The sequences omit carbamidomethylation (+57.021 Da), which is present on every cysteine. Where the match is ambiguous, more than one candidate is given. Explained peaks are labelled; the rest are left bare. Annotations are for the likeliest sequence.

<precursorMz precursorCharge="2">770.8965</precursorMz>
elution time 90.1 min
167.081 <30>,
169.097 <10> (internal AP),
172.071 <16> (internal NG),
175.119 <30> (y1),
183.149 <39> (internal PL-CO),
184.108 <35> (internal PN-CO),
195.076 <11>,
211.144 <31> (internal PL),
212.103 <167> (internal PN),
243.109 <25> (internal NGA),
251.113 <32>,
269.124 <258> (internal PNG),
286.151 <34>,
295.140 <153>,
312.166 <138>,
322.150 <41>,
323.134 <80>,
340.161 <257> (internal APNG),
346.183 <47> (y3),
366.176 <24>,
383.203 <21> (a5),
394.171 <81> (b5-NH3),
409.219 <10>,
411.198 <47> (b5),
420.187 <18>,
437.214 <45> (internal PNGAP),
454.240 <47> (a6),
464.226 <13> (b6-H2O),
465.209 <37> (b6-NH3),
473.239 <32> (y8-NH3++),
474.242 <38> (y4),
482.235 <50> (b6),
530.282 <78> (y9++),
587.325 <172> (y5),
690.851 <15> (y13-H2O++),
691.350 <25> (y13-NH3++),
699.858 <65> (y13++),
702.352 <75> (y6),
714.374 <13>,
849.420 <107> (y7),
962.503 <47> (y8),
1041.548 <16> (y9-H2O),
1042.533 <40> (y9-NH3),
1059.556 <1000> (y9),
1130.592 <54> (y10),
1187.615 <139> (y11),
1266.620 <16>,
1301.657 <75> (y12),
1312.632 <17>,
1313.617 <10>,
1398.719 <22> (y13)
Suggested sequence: AAPNGAPLFDLQGNR, confident, 99%
Backbone bonds with an ion: 12 of 14
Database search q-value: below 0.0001
From protein: Transcriptional regulator, LysR family (SPO3779, Q5LLY6)
Protein's organism: Ruegeria pomeroyi
Neutral mass: 1539.778 Da
Residues the ladder does not order: G13-N14

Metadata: The study's record names Alteromonas macleodii and Ruegeria pomeroyi DSS-3. Recorded for this sample: strain: DSS-3; material: cells; medium: acetate. Cleaved with trypsin. Recorded on Orbitrap Fusion.